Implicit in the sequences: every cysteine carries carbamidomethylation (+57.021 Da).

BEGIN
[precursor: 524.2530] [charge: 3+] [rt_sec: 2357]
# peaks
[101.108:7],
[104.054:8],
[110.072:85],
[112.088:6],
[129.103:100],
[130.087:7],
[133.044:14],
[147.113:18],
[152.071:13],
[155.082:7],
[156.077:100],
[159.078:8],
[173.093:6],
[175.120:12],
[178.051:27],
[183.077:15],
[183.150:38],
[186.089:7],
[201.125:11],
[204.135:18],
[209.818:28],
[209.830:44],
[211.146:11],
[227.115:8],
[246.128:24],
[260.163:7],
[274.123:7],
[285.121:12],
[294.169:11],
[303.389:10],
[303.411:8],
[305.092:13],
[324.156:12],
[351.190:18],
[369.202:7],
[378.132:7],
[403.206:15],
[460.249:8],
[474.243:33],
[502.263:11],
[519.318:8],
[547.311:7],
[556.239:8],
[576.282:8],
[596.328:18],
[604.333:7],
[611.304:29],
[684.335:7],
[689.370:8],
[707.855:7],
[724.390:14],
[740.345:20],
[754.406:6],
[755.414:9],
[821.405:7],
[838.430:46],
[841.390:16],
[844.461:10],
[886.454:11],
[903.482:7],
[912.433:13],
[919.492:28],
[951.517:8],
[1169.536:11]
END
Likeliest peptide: KCIEQATEHANNR [99%]
Modified residues: only the fixed ones; Monoisotopic mass: 1569.7318 Da; Mass error: +3.4 ppm; Explained intensity: 23%; Measured neutral mass: 1569.737 Da; Residues the ladder does not order: K1-I3, E4-Q5
Fragment annotation:
ion	m/z
imm(H)	110.072
y4	474.243
y5	611.304
y6	740.345
y7	841.390
y3	403.206
imm(C(cam))	133.044
y8	912.433
y1	175.120
y10	1169.536
a1	101.108
imm(R-NH3)	112.088

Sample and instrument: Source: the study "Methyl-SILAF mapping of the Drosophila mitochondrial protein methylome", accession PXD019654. organism=Drosophila melanogaster. Digestion: trypsin. Fragmentation: HCD.